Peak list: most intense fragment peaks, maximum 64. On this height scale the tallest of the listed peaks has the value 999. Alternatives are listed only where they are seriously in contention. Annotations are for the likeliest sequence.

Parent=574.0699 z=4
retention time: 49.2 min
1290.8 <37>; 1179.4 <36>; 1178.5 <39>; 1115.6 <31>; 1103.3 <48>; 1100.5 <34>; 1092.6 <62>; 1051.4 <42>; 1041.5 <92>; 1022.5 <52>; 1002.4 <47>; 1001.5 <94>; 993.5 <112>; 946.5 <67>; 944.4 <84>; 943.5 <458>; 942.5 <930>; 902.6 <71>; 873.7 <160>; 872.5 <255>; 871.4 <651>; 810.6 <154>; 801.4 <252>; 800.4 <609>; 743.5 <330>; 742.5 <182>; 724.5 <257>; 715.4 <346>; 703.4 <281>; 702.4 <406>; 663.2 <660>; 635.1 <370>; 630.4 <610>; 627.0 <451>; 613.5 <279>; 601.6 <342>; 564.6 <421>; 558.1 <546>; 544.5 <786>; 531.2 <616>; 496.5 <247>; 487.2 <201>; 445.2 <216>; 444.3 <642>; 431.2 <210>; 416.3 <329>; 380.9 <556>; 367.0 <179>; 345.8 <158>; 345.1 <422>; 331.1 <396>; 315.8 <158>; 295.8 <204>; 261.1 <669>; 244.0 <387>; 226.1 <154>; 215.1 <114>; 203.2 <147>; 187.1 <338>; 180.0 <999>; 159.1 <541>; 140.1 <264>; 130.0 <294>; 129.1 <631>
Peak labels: 444.3 y4, 531.2 y5, 630.4 y6, 315.8 y6^2, 743.5 y7, 800.4 y8, 871.4 y9, 942.5 y10, 1041.5 y11, 544.5 y16^3, 261.1 b2, 663.2 b6, 1001.5 b9, 1115.6 b10, 627.0 b11^2, 129.1 y1-18, 431.2 b4-18, 445.2 y4 iso1, 801.4 y8 iso1, 872.5 y9 iso1, 943.5 y10 iso1, 1002.4 b9 iso1
Ranking:
1. LM[+15.9949]STVDPKLNHVAAGLVSPSLK - 0.99
Modified residues: oxidation on M2
Elemental formula: C101H173N27O31S
Calculated mass: 2292.2512 Da
Cleavages seen: 12 of 21
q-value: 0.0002
Precursor neutral mass: 2292.250 Da

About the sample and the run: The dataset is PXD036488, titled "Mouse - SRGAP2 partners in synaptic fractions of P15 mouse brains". Sampled organism(s): Mus musculus. Protease for the digest: trypsin. Fragmentation by HCD; spectra measured on Orbitrap Fusion. MS2 resolution: low (0.5 m/z tolerance).